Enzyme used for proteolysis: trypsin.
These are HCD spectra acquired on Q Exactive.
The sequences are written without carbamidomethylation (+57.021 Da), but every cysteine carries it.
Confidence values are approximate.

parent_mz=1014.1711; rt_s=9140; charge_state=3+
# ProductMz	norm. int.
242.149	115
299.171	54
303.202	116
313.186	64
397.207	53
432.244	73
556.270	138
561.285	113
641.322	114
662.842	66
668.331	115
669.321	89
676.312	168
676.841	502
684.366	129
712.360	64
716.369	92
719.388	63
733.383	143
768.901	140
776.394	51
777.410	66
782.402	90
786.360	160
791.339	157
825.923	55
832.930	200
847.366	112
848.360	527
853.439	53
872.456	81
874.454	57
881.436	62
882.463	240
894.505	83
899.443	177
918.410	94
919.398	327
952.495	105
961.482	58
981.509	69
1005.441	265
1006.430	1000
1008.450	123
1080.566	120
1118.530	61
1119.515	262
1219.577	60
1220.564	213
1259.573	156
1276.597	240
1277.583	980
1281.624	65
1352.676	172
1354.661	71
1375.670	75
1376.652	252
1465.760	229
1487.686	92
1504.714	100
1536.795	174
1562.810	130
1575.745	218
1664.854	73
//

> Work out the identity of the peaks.
303.20 y3 +VGK
432.24 y4 +E
561.29 y5 +E
676.31 y6 +D
791.34 y7 +N(deam)
848.36 y8 +G
919.40 y9 +A
1006.43 y10 +S
1119.52 y11 +I
1220.56 y12 +T
1277.58 y13 +G
1376.65 y14 +V
1504.71 y15 +Q
1575.75 y16 +A
242.15 b2 +IQ
556.27 b5 +ENA
684.37 b6 +K
894.51 b8 +PI
1080.57 b10 +AD
641.32 b12^2+ +SN
1352.68 b13 +A
676.84 b13^2+
1465.76 b14 +I
733.38 b14^2+
1536.80 b15 +A
768.90 b15^2+
1664.85 b16 +Q
832.93 b16^2+
882.46 b17^2+ +V
1259.57 y13-H2O
1487.69 y15-NH3
668.33 b13-NH3^2+
952.50 b19-H2O^2+
299.17 NAI internal
313.19 IAQ internal
397.21 PIAD internal

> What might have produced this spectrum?
IQENAKPIADSNAIAQVGTISAGN(deam)DEEVGK
Reliability: confident

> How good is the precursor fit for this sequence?
The theoretical m/z is 1014.1738, which gives an error of -2.7 ppm.

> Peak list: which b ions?
b2, b5, b6, b8, b10, b12, b13, b14, b15, b16 and b17.

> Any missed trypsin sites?
None.